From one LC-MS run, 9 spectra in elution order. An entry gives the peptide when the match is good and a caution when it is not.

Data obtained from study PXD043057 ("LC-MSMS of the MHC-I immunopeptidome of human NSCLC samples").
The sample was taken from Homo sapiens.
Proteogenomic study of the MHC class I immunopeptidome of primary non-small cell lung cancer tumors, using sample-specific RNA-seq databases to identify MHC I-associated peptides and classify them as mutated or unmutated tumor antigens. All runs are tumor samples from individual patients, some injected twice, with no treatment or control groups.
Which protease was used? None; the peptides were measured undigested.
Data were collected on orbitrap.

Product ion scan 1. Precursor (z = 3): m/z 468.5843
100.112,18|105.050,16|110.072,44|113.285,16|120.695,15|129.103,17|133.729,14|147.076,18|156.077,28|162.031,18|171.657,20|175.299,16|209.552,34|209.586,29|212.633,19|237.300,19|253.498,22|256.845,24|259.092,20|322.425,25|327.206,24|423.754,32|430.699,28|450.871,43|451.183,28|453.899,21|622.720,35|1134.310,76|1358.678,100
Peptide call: unassigned

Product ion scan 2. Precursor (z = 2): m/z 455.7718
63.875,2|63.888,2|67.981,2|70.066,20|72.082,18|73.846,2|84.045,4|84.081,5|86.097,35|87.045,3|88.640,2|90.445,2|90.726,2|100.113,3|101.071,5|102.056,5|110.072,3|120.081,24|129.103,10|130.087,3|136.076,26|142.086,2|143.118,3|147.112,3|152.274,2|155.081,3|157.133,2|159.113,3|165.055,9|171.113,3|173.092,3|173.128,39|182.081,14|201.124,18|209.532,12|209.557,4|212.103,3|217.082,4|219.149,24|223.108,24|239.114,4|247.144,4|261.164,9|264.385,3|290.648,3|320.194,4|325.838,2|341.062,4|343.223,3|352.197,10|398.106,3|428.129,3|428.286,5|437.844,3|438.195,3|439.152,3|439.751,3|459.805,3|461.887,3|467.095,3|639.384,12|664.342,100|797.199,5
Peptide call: SIAPNPLAK
Confidence in the match: 35%
What each peak is: 70.066 = P immonium | 84.081 = K-NH3 immonium | 86.097 = L/I immonium | 129.103 = y1-H2O | 130.087 = y1-NH3 | 147.112 = y1 | 173.128 = a2 | 201.124 = b2 | 320.194 = y6²⁺ | 428.286 = y4 | 639.384 = y6

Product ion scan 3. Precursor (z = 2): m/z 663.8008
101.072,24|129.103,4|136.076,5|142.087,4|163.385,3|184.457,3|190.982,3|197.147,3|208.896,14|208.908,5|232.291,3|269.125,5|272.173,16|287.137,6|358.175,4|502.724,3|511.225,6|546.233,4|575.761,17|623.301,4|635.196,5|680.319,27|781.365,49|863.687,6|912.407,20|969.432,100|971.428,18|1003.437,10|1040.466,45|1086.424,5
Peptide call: ASQAGMTGYGMPR
Confidence in the match: 99%
Residues the ladder does not order: A1-Q3, Y9-M11, P12-R13
What each peak is: 101.072 = Q immonium | 136.076 = Y immonium | 269.125 = b3-H2O | 272.173 = y2 | 287.137 = b3 | 358.175 = b4 | 546.233 = b6 | 575.761 = y11-H2O²⁺ | 623.301 = y5 | 680.319 = y6 | 781.365 = y7 | 912.407 = y8 | 969.432 = y9 | 1040.466 = y10

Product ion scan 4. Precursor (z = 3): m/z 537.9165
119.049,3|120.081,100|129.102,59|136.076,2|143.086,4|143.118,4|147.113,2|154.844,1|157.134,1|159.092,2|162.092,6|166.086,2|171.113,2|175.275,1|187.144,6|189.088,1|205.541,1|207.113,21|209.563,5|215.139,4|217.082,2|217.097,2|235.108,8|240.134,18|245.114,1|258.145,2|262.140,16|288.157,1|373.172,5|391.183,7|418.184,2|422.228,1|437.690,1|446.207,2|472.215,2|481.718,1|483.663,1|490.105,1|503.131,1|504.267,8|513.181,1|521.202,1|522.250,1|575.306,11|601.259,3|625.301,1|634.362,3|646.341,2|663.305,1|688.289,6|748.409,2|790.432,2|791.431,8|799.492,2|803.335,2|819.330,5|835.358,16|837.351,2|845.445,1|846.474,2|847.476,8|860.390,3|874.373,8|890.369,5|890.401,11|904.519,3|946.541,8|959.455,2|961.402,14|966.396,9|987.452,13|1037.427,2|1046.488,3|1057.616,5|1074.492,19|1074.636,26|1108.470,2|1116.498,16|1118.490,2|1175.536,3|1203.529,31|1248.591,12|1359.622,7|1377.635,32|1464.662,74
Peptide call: FSEAREDMAALEKD
Confidence in the match: 98%
Residues the ladder does not order: A4-D7, K13-D14
What each peak is: 120.081 = F immonium | 189.088 = int SE-CO | 207.113 = a2 | 217.082 = int SE | 217.097 = b2-H2O | 235.108 = b2 | 240.134 = int EK-H2O | 245.114 = y2-NH3 | 258.145 = int EK | 262.140 = y2 | 288.157 = y5²⁺ | 373.172 = y3-H2O | 391.183 = y3 | 418.184 = b7²⁺ | 472.215 = int ARED | 504.267 = y4 | 575.306 = y5 | 646.341 = y6 | 835.358 = b7 | 966.396 = b8 | 1037.427 = b9 | 1108.470 = b10 | 1248.591 = y11 | 1359.622 = y12-H2O | 1377.635 = y12 | 1464.662 = y13

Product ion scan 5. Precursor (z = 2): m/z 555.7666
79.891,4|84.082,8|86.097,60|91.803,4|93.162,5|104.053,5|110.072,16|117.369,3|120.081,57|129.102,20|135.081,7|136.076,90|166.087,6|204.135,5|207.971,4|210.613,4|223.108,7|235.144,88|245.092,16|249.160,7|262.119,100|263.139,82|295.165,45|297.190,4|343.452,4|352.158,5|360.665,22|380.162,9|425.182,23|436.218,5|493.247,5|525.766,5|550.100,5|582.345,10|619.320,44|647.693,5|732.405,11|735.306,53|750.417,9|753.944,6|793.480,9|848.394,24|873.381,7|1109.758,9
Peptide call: unknown

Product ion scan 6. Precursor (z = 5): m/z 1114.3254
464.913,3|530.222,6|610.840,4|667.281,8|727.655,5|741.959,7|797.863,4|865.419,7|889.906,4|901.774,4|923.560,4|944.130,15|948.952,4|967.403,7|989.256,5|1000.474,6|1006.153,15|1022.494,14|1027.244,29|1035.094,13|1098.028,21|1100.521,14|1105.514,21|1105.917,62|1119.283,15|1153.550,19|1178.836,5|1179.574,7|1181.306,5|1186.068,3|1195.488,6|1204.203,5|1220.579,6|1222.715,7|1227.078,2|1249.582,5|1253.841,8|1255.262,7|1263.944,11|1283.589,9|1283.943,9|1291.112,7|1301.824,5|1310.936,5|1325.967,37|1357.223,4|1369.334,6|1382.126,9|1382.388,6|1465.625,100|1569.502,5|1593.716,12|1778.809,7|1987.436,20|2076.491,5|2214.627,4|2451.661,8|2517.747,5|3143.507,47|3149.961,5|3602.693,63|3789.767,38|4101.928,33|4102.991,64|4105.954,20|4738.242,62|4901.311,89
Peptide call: no confident match

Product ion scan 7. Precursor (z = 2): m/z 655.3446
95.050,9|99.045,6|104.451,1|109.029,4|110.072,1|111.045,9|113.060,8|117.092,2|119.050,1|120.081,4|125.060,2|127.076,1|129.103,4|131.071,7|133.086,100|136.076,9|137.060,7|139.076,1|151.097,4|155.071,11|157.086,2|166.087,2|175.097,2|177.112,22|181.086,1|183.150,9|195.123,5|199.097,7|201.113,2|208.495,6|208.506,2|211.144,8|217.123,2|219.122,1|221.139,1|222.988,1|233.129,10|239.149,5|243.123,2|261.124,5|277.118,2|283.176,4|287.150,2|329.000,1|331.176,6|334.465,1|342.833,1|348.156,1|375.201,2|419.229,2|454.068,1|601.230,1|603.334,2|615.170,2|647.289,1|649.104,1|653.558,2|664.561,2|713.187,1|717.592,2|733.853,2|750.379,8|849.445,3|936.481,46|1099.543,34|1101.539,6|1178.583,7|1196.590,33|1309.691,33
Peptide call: LPYSVIRGEEF
Confidence in the match: 99%
Residues the ladder does not order: I6-E10
What each peak is: 120.081 = F immonium | 136.076 = Y immonium | 166.087 = y1 | 183.150 = a2 | 211.144 = b2 | 277.118 = y2-H2O | 348.156 = int PYS | 750.379 = y6 | 849.445 = y7 | 936.481 = y8 | 1099.543 = y9 | 1178.583 = y10-H2O | 1196.590 = y10

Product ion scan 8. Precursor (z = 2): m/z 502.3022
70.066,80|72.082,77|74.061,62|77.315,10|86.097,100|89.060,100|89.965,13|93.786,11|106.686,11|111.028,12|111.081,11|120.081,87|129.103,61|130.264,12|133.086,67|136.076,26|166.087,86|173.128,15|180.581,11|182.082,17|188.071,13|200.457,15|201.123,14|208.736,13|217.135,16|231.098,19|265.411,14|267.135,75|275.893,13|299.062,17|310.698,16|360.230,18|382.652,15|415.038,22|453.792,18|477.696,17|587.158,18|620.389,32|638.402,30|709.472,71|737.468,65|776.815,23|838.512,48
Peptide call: unknown

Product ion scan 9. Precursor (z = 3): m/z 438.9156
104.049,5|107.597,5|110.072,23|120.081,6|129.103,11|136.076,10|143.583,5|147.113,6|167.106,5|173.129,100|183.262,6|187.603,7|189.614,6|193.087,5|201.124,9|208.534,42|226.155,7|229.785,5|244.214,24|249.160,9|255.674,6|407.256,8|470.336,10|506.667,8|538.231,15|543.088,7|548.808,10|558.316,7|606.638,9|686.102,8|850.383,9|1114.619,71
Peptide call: not identified